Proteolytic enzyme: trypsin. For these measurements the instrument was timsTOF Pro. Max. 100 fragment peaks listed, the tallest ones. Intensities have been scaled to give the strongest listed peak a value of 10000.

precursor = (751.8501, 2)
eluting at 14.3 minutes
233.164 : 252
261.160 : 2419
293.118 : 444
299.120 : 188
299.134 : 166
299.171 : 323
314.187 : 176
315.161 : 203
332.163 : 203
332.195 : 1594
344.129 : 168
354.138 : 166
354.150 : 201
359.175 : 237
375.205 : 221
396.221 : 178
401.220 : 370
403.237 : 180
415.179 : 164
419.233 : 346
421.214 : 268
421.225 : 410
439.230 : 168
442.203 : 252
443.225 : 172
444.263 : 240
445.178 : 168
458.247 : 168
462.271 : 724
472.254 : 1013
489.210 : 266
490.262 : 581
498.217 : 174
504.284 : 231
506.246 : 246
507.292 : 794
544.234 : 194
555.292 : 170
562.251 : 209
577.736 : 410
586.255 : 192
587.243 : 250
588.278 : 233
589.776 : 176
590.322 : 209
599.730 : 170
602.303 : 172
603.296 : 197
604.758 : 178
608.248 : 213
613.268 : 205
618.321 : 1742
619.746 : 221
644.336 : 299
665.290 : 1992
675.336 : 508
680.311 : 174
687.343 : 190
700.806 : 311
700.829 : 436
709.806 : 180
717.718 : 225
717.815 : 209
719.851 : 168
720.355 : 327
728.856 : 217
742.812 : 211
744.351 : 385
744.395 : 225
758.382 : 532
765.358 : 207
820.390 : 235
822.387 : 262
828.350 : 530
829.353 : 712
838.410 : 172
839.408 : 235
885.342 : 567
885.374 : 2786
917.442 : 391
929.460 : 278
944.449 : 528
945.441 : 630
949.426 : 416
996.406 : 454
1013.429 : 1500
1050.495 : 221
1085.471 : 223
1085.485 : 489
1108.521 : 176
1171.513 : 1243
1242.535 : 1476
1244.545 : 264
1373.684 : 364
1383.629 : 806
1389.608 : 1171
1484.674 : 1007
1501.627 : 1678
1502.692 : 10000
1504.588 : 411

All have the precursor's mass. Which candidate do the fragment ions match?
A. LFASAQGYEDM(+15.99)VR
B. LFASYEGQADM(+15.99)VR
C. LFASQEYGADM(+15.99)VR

A, namely LFASAQGYEDM(+15.99)VR. Looking at matched b and y ions, we get 16 for A, 8 for B and 9 for C.

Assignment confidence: 0.99
Fragment ions: [(233.16, "a2"), (261.16, "b2"), (314.19, "b3-H2O"), (332.20, "b3"), (401.22, "b4-H2O"), (419.23, "b4"), (421.23, "y3"), (462.27, "a5"), (472.25, "b5-H2O"), (490.26, "b5"), (498.22, "y8-H2O 2+"), (577.74, "y10-NH3 2+"), (586.26, "y10 2+"), (613.27, "y11-NH3 2+"), (618.32, "b6"), (665.29, "y5"), (675.34, "b7"), (719.85, "parent-CH4SO 2+"), (820.39, "b8-H2O"), (828.35, "y6"), (838.41, "b8"), (885.37, "y7"), (949.43, "b9-H2O"), (996.41, "y8-NH3"), (1013.43, "y8"), (1171.51, "y10"), (1242.54, "y11"), (1389.61, "y12"), (1502.69, "parent")]